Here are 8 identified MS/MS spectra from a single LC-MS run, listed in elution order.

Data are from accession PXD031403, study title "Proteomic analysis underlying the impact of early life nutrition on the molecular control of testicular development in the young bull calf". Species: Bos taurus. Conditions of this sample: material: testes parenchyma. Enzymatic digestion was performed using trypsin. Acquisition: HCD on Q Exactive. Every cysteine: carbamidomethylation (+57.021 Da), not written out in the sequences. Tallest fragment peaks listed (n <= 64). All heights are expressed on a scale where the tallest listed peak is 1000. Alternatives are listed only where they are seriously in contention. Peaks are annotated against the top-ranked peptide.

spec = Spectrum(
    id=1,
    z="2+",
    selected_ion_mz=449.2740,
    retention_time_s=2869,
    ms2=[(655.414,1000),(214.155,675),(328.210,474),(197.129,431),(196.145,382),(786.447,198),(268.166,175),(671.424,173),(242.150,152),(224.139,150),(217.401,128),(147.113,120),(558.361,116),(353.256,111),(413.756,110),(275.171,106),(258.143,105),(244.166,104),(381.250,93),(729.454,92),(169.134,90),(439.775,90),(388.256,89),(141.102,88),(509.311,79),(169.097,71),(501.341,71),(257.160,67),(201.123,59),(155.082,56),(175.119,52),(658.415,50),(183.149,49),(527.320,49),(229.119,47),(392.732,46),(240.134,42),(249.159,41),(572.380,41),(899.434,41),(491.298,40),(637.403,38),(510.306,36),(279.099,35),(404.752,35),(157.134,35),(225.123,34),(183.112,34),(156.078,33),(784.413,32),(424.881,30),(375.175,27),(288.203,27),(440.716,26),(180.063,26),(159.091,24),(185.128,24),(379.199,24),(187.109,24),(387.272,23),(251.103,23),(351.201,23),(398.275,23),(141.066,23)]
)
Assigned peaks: 147.113: y(1), 244.166: y(2), 658.415: y(6), 729.454: y(7), 413.756: y(8)^2, 169.097: b(2), 240.134: b(3), 404.752: y(8)-H2O^2, 141.102: a(2)
Candidate: APATSLLPK
ID confidence: 0.90
Precursor error: +0.4 ppm
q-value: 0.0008
Neutral mass: 896.533 Da
Order not fixed by the main ion series: T4-L7

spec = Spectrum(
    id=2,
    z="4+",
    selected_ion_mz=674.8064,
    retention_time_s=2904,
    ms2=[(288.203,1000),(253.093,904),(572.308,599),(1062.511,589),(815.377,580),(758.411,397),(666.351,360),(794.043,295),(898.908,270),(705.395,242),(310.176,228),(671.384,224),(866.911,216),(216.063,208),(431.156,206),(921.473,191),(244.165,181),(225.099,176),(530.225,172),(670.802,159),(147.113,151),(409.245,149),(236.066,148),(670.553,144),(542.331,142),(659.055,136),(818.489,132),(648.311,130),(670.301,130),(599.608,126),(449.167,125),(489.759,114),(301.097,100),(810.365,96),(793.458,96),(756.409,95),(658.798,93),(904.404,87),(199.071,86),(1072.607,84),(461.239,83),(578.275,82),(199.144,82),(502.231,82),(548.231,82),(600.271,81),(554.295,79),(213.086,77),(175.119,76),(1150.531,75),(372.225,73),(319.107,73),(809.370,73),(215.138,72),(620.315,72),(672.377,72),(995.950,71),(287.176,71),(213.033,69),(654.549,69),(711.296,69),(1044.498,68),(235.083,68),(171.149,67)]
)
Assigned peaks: 175.119: y(1), 288.203: y(2), 287.176: y(4)^2, 898.908: y(15)^2, 599.608: y(15)^3, 995.950: y(17)^2, 815.377: y(21)^3, 253.093: b(2), 866.911: y(15)-CH4SO^2, 235.083: b(2)-H2O, 225.099: a(2), 670.301: parent-H2O^4, 670.553: parent-NH3^4, 648.311: int(PDLQGH), 670.802: parent-NH3^4 M+1
Candidate: DHPDLQGHPTDEM(+15.99)FESVGDRELR
ID confidence: 0.90
Precursor error: +1.2 ppm
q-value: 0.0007
Neutral mass: 2695.196 Da
Order not fixed by the main ion series: D1-H2, P3-Q6, G7-H8, P9-D19, R20-E21

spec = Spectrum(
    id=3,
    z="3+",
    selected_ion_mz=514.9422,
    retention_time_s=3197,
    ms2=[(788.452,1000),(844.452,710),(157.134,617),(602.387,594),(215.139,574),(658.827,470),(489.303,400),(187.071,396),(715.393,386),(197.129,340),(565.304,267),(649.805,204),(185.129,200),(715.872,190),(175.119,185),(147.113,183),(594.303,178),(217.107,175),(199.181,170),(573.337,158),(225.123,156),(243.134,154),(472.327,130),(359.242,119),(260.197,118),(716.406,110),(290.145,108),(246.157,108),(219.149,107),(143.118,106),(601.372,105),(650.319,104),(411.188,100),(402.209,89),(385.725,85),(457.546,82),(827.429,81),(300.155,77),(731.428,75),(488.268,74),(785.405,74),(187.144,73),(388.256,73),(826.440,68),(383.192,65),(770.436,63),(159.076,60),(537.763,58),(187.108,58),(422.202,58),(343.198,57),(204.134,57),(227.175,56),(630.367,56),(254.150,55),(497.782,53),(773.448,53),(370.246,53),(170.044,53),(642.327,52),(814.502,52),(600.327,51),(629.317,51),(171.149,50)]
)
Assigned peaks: 175.119: y(1), 537.763: y(8)^2, 594.303: y(9)^2, 658.827: y(10)^2, 227.175: b(2), 650.319: y(10)-NH3^2, 199.181: a(2)
Candidate: ILELEEENERLR
ID confidence: 0.90
Precursor error: -0.1 ppm
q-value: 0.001
Neutral mass: 1541.805 Da
Order not fixed by the main ion series: E5-L11
Probably mixed in: EIGELTQLK, 2+, precursor 515.79. Ions: 147.113: y(1), 243.134: b(2), 260.197: y(2), 300.155: b(3), 388.256: y(3), 489.303: y(4), 602.387: y(5), 731.428: y(6), 788.452: y(7)

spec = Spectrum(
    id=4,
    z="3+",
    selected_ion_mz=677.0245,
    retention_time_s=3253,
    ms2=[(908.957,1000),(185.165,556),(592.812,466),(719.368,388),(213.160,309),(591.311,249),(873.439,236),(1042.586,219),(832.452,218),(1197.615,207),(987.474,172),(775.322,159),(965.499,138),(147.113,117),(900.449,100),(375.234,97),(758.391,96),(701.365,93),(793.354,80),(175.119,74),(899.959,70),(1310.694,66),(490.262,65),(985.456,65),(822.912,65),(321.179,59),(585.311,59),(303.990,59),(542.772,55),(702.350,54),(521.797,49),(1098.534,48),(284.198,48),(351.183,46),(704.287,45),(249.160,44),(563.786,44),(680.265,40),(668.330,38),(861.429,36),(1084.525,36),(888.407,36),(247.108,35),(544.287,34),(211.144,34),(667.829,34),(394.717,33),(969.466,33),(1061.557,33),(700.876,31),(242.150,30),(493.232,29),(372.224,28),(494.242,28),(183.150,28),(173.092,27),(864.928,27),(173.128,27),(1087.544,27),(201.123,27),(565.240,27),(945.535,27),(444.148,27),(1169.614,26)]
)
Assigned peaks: 175.119: y(1), 375.234: y(3), 490.262: y(4), 591.311: y(5), 719.368: y(6), 832.452: y(7), 945.535: y(8), 1042.586: y(9), 521.797: y(9)^2, 700.876: y(12)^2, 758.391: y(13)^2, 822.912: y(14)^2, 873.439: y(15)^2, 908.957: y(16)^2, 965.499: y(17)^2, 213.160: b(2), 284.198: b(3), 987.474: b(9), 494.242: b(9)^2, 1084.525: b(10), 542.772: b(10)^2, 1197.615: b(11), 1310.694: b(12), 351.183: y(6)-H2O^2, 864.928: y(15)-NH3^2, 900.449: y(16)-NH3^2, 969.466: b(9)-H2O, 185.165: a(2), 1169.614: a(11), 173.092: int(AT), 173.128: int(TV-CO), 183.150: int(PL-CO), 201.123: int(TV), 211.144: int(PL), 242.150: int(IQ)
Candidate: VLATEDRSDPLIQTDTVR
ID confidence: 0.99
Precursor error: +1.4 ppm
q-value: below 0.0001
Neutral mass: 2028.052 Da
Order not fixed by the main ion series: R7-D9, T16-V17

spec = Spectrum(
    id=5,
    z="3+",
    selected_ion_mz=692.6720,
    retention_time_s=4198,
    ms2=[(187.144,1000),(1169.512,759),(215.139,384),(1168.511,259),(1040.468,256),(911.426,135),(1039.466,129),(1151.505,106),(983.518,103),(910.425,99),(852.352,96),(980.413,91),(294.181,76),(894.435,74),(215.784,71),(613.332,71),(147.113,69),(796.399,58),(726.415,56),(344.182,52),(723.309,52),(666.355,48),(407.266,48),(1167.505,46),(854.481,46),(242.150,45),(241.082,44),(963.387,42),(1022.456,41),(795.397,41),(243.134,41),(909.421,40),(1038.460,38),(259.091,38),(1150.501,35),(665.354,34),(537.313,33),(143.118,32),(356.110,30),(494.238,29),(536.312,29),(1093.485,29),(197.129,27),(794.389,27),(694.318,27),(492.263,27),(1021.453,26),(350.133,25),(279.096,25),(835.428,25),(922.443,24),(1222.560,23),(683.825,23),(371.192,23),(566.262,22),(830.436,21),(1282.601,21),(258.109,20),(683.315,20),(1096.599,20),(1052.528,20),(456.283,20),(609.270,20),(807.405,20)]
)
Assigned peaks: 494.238: y(4), 609.270: y(5), 723.309: y(6), 852.352: y(7), 980.413: y(8), 1093.485: y(9), 1222.560: y(10), 613.332: b(5), 726.415: b(6), 854.481: b(7), 983.518: b(8), 492.263: b(8)^2, 1096.599: b(9), 963.387: y(8)-NH3
Candidate: ERDVILQELQENDTSMR
ID confidence: 0.90
Precursor error: -0.6 ppm
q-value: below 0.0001
Neutral mass: 2074.994 Da
Order not fixed by the main ion series: E1-I5, T14-R17
Probably mixed in: TLEEDEEELFK, 2+, precursor 691.32. Ions: 147.113: y(1), 215.139: b(2), 294.181: y(2), 344.182: b(3), 407.266: y(3), 536.312: y(4), 665.354: y(5), 909.421: y(7), 1038.460: y(8), 1167.505: y(9)

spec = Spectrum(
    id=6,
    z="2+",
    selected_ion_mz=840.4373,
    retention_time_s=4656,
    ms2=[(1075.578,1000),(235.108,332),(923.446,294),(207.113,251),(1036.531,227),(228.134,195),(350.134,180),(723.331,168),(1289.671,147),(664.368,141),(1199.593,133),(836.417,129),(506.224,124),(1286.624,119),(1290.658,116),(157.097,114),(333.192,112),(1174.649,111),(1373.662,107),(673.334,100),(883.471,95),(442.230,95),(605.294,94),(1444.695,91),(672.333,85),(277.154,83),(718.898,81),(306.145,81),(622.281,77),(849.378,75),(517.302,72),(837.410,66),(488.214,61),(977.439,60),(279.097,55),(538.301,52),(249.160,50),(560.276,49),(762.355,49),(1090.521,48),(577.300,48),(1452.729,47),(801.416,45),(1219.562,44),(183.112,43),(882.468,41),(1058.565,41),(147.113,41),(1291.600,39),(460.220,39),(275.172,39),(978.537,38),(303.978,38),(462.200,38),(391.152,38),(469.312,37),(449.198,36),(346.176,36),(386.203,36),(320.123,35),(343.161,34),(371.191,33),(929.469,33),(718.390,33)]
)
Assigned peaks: 147.113: y(1), 275.172: y(2), 517.302: y(4), 664.368: y(5), 1075.578: y(9), 1174.649: y(10), 1289.671: y(11), 1452.729: y(12), 157.097: b(2), 228.134: b(3), 506.224: b(5), 605.294: b(6), 386.203: y(3)-H2O, 488.214: b(5)-H2O, 577.300: a(6), 350.134: int(AYD), 371.191: int(LEQ)
Candidate: GVAYDVPNTVFLEQK
ID confidence: 0.99
Precursor error: +2.0 ppm
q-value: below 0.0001
Neutral mass: 1678.860 Da
Order not fixed by the main ion series: G1-V2, P7-V10, L12-E13
Probably mixed in: YAASSYLSLTSSDWK, 2+, precursor 839.90. Ions: 235.108: b(2), 306.145: b(3), 333.192: y(2), 622.281: y(5), 723.331: y(6), 836.417: y(7), 923.446: y(8), 1036.531: y(9), 1199.593: y(10), 1286.624: y(11), 1373.662: y(12), 1444.695: y(13)

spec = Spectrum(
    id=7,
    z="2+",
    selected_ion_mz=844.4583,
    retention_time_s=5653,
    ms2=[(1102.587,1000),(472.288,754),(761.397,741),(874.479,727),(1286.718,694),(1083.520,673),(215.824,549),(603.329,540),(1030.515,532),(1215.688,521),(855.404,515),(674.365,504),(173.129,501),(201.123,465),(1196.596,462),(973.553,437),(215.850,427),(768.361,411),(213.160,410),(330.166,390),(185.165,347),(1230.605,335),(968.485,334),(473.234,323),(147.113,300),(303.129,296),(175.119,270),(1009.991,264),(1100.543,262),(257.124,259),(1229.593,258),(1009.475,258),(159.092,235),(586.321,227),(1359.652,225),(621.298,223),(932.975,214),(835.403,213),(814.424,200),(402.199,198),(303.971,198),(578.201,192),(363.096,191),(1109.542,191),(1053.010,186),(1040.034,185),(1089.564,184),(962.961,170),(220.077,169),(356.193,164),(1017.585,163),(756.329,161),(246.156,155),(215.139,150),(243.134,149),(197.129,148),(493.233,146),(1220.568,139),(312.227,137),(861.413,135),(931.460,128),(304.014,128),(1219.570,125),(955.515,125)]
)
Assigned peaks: 175.119: y(1), 472.288: y(4), 603.329: y(5), 674.365: y(6), 761.397: y(7), 874.479: y(8), 973.553: y(9), 1102.587: y(10), 1215.688: y(11), 1286.718: y(12), 303.129: b(3), 402.199: b(4), 473.234: b(5), 586.321: b(6), 814.424: b(8)
Candidate: SSQVAIEVLSAMPTVR
ID confidence: 0.99
Precursor error: +2.7 ppm
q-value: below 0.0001
Neutral mass: 1686.902 Da
Order not fixed by the main ion series: S1-Q3, P13-V15
Probably mixed in: SLEYLDLSFNQMTK, 2+, precursor 844.91. Ions: 147.113: y(1), 201.123: b(2), 330.166: b(3), 621.298: y(5), 855.404: y(7), 968.485: y(8), 1083.520: y(9), 1196.596: y(10), 1359.652: y(11)

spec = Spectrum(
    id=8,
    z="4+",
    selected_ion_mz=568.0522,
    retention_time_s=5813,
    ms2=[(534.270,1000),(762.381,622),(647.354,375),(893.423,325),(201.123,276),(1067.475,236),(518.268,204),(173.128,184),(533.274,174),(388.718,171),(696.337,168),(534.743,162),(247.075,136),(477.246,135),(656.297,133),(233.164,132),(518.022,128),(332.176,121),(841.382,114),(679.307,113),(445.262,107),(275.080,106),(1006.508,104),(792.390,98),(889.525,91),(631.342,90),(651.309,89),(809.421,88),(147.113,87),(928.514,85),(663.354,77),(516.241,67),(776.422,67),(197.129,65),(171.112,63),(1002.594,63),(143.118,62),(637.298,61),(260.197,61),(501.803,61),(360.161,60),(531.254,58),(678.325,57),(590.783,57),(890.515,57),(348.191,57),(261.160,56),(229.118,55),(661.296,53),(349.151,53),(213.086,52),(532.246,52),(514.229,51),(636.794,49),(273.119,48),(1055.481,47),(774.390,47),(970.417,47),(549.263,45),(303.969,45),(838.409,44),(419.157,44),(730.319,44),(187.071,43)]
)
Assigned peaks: 147.113: y(1), 656.297: y(6), 841.382: y(8), 970.417: y(9), 1067.475: y(10), 590.783: y(11)^2, 518.022: y(19)^4, 201.123: b(2), 173.128: a(2), 518.268: y(19)^4 M+1
Candidate: ISPDTVLHLILPEGQGGHEEK
ID confidence: 0.90
Precursor error: +2.1 ppm
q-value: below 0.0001
Neutral mass: 2268.180 Da
Order not fixed by the main ion series: I1-S2, P3-I10, G14-Q15, G16-E20